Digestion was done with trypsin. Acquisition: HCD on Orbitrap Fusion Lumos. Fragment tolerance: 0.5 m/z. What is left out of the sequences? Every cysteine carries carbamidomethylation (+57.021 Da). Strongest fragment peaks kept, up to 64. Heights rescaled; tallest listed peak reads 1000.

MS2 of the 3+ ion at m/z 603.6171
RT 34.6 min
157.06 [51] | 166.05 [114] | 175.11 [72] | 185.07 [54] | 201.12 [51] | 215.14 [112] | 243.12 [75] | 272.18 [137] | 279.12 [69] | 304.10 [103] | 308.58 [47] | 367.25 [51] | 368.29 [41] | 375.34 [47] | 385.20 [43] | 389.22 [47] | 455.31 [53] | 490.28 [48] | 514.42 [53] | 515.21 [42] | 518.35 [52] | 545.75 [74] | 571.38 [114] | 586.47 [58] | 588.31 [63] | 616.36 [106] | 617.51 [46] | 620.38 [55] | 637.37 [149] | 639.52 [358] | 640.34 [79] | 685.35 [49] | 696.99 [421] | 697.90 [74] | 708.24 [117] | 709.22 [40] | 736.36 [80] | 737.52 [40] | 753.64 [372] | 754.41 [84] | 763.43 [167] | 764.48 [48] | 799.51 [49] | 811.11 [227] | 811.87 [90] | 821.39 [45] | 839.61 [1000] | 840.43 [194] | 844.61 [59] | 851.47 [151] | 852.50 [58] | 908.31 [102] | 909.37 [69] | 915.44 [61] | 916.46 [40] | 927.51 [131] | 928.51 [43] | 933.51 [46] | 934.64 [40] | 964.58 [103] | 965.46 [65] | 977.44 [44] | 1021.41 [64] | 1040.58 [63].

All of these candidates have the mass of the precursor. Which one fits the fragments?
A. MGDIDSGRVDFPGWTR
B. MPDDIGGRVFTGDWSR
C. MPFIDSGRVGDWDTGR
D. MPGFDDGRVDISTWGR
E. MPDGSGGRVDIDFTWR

A: MGDIDSGRVDFPGWTR.

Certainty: near certain, 99%
Assigned peaks: 175.11 (y1), 304.10 (b3), 616.36 (y5), 617.51 (y5 M+1), 639.52 (y11(2+)), 696.99 (y12(2+)), 753.64 (y13(2+)), 763.43 (y6), 764.48 (y6 M+1), 811.11 (y14(2+)), 839.61 (y15(2+)), 977.44 (y8)